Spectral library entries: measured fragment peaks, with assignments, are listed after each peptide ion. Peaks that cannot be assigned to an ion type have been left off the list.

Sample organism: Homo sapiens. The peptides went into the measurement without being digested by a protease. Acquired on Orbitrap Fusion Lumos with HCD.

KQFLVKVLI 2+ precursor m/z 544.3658
120.081 : 213 F immonium, 132.102 : 244 y1, 185.165 : 267 int. LV-CO, 213.160 : 299 int. LV, 228.171 : 206 int. VK, 239.150 : 329 b2-H2O, 240.134 : 443 b2-NH3, 245.186 : 935 y2
257.161 : 224 b2, 261.160 : 172 int. FL, 341.255 : 313 int. LVK, 360.228 : 180 int. FLV, 389.218 : 162 int. QFL, 404.230 : 145 b3, 413.271 : 313 b7-H2O^2+, 413.767 : 165 b7-NH3^2+
422.277 : 453 b7^2+, 440.323 : 158 int. LVKV, 470.306 : 160 b8-NH3^2+, 472.349 : 357 y4, 478.818 : 649 b8^2+, 488.287 : 125 int. QFLV, 488.324 : 264 int. FLVK, 517.314 : 257 b4
535.854 : 230 precursor-NH3^2+, 571.418 : 234 y5, 599.357 : 190 b5-NH3, 616.382 : 1000 b5, 684.502 : 172 y6, 744.478 : 587 b6, 825.534 : 354 b7-H2O, 831.571 : 505 y7
843.545 : 849 b7, 942.604 : 159 y8-NH3, 956.627 : 156 b8, 959.629 : 225 y8
Probability correct: 0.99

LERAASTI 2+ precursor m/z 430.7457
115.087 : 43 int. AA-CO, 132.102 : 723 y1, 143.082 : 59 int. AA, 161.092 : 51 int. ST-CO, 171.076 : 64 int. ST-H2O, 189.087 : 71 int. ST, 215.139 : 169 a2, 233.150 : 282 y2
243.134 : 47 b2, 305.669 : 56 b6-H2O^2+, 356.193 : 58 b7-H2O^2+, 399.235 : 108 b3, 442.278 : 33 a4, 470.273 : 87 b4, 513.315 : 236 a5, 524.284 : 34 b5-NH3
541.310 : 617 b5, 600.347 : 255 y6-H2O, 610.331 : 508 b6-H2O, 618.358 : 156 y6, 628.342 : 676 b6, 701.395 : 689 a7, 711.379 : 741 b7-H2O, 729.390 : 1000 b7
747.401 : 197 y7
Probability correct: 0.99

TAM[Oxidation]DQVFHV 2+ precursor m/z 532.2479
110.071 : 268 H immonium, 120.081 : 214 F immonium, 145.097 : 1000 a2, 173.092 : 471 b2, 219.149 : 123 int. VF-CO, 247.144 : 124 int. VF, 255.145 : 672 y2, 263.070 : 125 int. M[Oxidation]D
285.134 : 141 int. FH, 320.129 : 106 b3, 402.214 : 465 y3, 414.206 : 301 y7-CH4SO^2+, 437.690 : 86 y7-NH3^2+, 446.205 : 254 y7^2+, 449.724 : 121 y8-CH4SO^2+, 481.724 : 162 y8^2+
500.248 : 163 precursor-CH4SO^2+, 501.282 : 260 y4, 523.238 : 124 precursor-H2O^2+, 612.315 : 157 y5-NH3, 629.339 : 177 y5, 744.367 : 817 y6, 827.406 : 438 y7-CH4SO, 891.403 : 804 y7
962.441 : 137 y8
Probability correct: 0.99

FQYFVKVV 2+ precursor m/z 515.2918
118.086 : 62 y1, 120.081 : 1000 F immonium, 136.076 : 37 Y immonium, 217.155 : 102 y2, 248.139 : 49 a2, 259.108 : 276 b2-NH3, 276.134 : 681 b2, 327.239 : 47 y3-H2O
345.250 : 328 y3, 375.239 : 54 int. FVK, 410.208 : 219 int. YFV, 422.171 : 78 b3-NH3, 439.198 : 155 b3, 444.318 : 128 y4, 474.308 : 127 int. FVKV, 538.264 : 25 int. QYFV
538.304 : 132 int. YFVK, 558.271 : 35 a4, 586.266 : 61 b4, 591.387 : 113 y5, 657.339 : 28 a5, 685.335 : 68 b5, 754.450 : 378 y6, 865.483 : 94 y7-NH3
882.509 : 34 y7, 912.499 : 56 b7
Probability correct: 0.99

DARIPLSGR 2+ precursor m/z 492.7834
112.087 : 20 R-NH3 immonium, 158.093 : 32 y1-NH3, 159.076 : 33 a2, 175.119 : 57 y1, 187.071 : 35 b2, 201.123 : 31 int. LS, 215.114 : 24 y2-NH3, 265.158 : 17 y5^2+
302.146 : 27 y3-NH3, 326.146 : 97 b3-NH3, 343.172 : 62 b3, 391.238 : 21 y7-NH3^2+, 399.750 : 27 y7^2+, 428.262 : 19 a4, 435.269 : 1000 y8^2+, 439.231 : 16 b4-NH3
456.257 : 38 b4, 483.777 : 59 precursor-H2O^2+, 484.272 : 63 precursor-NH3^2+, 512.284 : 17 y5-NH3, 529.310 : 243 y5, 638.401 : 23 a6, 642.394 : 95 y6, 666.393 : 56 b6
753.427 : 32 b7, 781.471 : 26 y7-NH3, 810.447 : 53 b8
Probability correct: 0.99